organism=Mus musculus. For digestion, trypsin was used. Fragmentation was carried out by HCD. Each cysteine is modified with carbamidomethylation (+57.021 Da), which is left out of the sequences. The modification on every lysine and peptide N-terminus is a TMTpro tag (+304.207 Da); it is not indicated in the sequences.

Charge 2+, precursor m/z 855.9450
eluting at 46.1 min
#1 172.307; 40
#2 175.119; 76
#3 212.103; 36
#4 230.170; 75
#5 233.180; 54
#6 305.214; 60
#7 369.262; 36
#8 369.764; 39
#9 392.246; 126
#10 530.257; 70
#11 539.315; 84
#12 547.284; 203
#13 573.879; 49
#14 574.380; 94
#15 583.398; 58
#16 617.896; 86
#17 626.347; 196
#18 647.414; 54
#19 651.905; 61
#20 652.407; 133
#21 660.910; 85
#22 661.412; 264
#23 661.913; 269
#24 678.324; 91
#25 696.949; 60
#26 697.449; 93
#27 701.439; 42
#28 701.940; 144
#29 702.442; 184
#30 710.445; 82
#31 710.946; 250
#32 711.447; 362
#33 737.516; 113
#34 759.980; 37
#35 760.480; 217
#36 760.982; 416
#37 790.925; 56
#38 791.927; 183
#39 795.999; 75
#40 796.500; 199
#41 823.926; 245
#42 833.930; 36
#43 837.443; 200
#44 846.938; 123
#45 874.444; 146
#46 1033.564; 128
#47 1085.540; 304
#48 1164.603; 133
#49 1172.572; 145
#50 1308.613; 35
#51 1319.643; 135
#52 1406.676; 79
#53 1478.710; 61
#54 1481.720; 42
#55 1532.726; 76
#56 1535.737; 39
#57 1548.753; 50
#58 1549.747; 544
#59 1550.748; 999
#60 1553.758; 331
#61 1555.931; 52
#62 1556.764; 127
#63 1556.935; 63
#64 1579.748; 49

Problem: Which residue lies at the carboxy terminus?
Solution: That is arginine (R).

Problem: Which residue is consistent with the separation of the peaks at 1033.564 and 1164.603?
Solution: Difference 131.039, in line with methionine (M) (residue mass 131.040).

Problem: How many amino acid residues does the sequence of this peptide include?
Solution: Length: 13 residues.

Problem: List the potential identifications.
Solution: SFSPNPVMPSTSR (0.99)

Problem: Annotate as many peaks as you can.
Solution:
175.119 y1
305.214 whole tag
392.246 b1
530.257 y5-NH3
539.315 b2
547.284 y5
626.347 b3
678.324 y6
837.443 b5
846.938 p-H2O²⁺
874.444 y8
1033.564 b7
1085.540 y10
1164.603 b8
1172.572 y11
1319.643 y12

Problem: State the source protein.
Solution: Serine/threonine-protein phosphatase 4 regulatory subunit 4 (Ppp4r4, Q8C0Y0), residues 833 to 845.

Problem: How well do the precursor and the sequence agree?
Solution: By calculation the m/z is 855.9438, which means an error of +1.3 ppm.